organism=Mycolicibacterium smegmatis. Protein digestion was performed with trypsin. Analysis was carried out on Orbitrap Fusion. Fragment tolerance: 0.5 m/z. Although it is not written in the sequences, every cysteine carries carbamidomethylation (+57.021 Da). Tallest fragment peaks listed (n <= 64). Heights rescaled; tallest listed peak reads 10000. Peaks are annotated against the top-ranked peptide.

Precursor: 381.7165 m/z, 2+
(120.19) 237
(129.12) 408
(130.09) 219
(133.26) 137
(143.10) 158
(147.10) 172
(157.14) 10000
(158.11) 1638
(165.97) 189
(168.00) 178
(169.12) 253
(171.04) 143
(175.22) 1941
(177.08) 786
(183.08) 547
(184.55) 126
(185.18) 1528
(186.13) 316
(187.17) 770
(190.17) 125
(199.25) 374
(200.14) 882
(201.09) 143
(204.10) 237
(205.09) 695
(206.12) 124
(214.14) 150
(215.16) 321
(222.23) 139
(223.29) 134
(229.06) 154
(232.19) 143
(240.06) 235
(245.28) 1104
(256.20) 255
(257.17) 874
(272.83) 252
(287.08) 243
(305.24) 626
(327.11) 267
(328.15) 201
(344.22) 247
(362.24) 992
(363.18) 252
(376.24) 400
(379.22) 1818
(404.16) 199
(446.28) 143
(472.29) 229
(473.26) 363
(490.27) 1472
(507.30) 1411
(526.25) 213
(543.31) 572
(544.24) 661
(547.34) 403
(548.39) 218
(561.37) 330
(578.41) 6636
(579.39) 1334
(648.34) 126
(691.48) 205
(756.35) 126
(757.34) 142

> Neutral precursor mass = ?
M = (m/z − 1.00728) × 2 = 761.418 Da.

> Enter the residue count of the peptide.
The peptide is 7 residues long.

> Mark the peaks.
Imm-F	120.19
a_2	157.14
y_1	175.22
b_2	185.18
b_3	256.20
y_2-NH3	305.24
y_3-NH3	362.24
y_3-NH3 13C	363.18
y_3	379.22
y_4-NH3	490.27
y_4	507.30
y_5-NH3	561.37
y_5	578.41
y_5 13C	579.39
y_6	691.48

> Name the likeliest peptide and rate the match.
AIAQGFR
Estimated confidence: almost certain, 99%
Other candidates: none